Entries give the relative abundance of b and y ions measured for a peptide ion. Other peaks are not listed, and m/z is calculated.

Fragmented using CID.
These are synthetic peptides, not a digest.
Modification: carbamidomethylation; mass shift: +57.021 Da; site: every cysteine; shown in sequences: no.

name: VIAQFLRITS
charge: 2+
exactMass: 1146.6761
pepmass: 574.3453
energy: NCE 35
#m/z	Intensity [%]	assignment
207.098	6	y2
213.160	7	b2
284.197	4	b3
320.182	3	y3
412.255	4	b4
414.758	11	b7^2+
432.751	1	y7^2+
468.269	5	y8^2+
471.300	11	b8^2+
476.283	16	y4
521.824	100	b9^2+
524.811	1	y9^2+
559.324	7	b5
589.367	11	y5
672.408	9	b6
736.435	15	y6
828.509	17	b7
864.494	8	y7
935.531	27	y8
941.593	35	b8
1042.641	1	b9
//

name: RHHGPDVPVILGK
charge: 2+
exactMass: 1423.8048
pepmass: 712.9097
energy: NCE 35
#m/z	Intensity [%]	assignment
204.134	3	y2
294.167	15	b2
313.715	1	y6^2+
317.218	31	y3
350.667	11	b6^2+
363.250	2	y7^2+
400.202	13	b7^2+
420.763	5	y8^2+
430.302	20	y4
431.226	15	b3
448.728	19	b8^2+
469.289	6	y9^2+
488.248	13	b4
497.800	5	y10^2+
498.262	79	b9^2+
529.371	9	y5
554.804	65	b10^2+
566.330	8	y11^2+
585.300	8	b5
611.346	57	b11^2+
626.424	52	y6
634.859	14	y12^2+
639.857	25	b12^2+
700.327	100	b6
725.492	49	y7
799.396	62	b7
840.519	2	y8
896.449	4	b8
937.572	8	y9
994.593	20	y10
995.517	39	b9
1108.601	53	b10
1131.652	23	y11
1221.685	28	b11
1268.711	9	y12
1278.707	13	b12
//

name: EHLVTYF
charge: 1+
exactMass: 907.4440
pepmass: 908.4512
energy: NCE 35
#m/z	Intensity [%]	assignment
267.109	3	b2
329.150	2	y2
380.193	22	b3
479.261	23	b4
580.309	24	b5
642.350	8	y5
743.372	100	b6
779.409	2	y6
//

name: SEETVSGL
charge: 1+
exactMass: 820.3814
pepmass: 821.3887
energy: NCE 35
#m/z	Intensity [%]	assignment
346.124	21	b3
375.224	8	y4
447.172	17	b4
476.271	15	y5
546.241	100	b5
605.314	21	y6
633.273	63	b6
690.294	31	b7
//

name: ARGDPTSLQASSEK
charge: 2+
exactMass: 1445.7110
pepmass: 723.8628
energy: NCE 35
#m/z	Intensity [%]	assignment
228.146	3	b2
276.155	3	y2
285.167	2	b3
363.187	6	y3
400.194	95	b4
450.219	10	y4
463.738	6	b9^2+
499.257	5	b10^2+
521.257	10	y5
524.269	2	y10^2+
542.773	1	b11^2+
581.783	2	y11^2+
586.289	2	b12^2+
598.294	6	b6
649.315	8	y6
650.810	1	b13^2+
685.326	5	b7
688.344	4	y13^2+
762.399	5	y7
798.410	11	b8
849.431	4	y8
926.469	18	b9
997.506	15	b10
1047.532	100	y10
1084.538	8	b11
1162.559	2	y11
1171.570	9	b12
1219.580	6	y12
1300.613	16	b13
//

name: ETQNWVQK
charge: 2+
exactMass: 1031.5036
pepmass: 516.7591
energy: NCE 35
#m/z	Intensity [%]	assignment
147.113	9	y1
231.098	4	b2
275.171	58	y2
359.156	4	b3
374.240	100	y3
401.714	28	y6^2+
452.238	7	y7^2+
473.199	6	b4
560.319	77	y4
659.278	5	b5
674.362	67	y5
758.347	7	b6
802.421	20	y6
886.405	19	b7
903.468	4	y7
//

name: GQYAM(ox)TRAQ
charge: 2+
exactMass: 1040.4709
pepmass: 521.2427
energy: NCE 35
#m/z	Intensity [%]	assignment
186.087	32	b2
349.151	26	b3
374.215	19	y3
420.188	17	b4
428.703	61	y7^2+
448.208	1	b8^2+
475.262	22	y4
492.732	6	y8^2+
567.223	10	b5
622.298	27	y5
668.271	6	b6
693.335	65	y6
824.372	1	b7
856.398	100	y7
//